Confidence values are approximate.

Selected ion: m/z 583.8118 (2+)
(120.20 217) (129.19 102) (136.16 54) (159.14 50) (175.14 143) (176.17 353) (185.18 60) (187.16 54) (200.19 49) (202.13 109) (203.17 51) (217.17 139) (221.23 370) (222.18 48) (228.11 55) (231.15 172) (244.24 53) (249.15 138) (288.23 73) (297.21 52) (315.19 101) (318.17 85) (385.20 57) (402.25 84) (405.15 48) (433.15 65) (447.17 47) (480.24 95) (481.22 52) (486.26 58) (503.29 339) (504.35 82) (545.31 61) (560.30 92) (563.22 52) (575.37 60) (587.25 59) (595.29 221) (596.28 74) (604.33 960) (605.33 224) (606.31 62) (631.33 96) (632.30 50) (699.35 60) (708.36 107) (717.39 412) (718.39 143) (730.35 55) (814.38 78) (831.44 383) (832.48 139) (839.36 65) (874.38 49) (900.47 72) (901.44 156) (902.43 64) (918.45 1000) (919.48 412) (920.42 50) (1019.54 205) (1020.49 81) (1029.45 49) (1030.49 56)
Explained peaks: 175.14: y1 | 288.23: y2 | 402.25: y3 | 503.29: y4 | 604.33: y5 | 717.39: y6 | 831.44: y7 | 918.45: y8 | 1019.54: y9 | 249.15: b2 | 563.22: b5 | 385.20: y3-NH3 | 486.26: y4-NH3 | 587.25: y5-NH3 | 699.35: y6-H2O | 814.38: y7-NH3 | 900.47: y8-H2O | 901.44: y8-NH3 | 231.15: b2-H2O | 318.17: b3-H2O | 433.15: b4-NH3 | 545.31: b5-H2O | 221.23: a2 | 504.35: y4 iso1 | 605.33: y5 iso1 | 718.39: y6 iso1 | 832.48: y7 iso1 | 902.43: y8-NH3 iso1 | 919.48: y8 iso1 | 1020.49: y9 iso1
Ranking:
- FTSNLTTNLR 0.99
PTMs: none
Calculated mass: 1165.6091 Da
Precursor error: -0.1 ppm
Bonds covered: 9 of 9
Protein: Flavin-dependent dehydrogenase (Tery_1762, Q114Q2)
Taxon: Trichodesmium erythraeum
Neutral mass: 1165.609 Da
Order not fixed by the main ion series: none

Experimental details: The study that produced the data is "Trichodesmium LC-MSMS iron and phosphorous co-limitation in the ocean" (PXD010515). The sample originates from Trichodesmium erythraeum IMS101. Sample details: strain: IMS101. Protease for the digest: trypsin. Measured on Orbitrap Fusion. Fragment masses are of low resolution, good to about 0.5 m/z.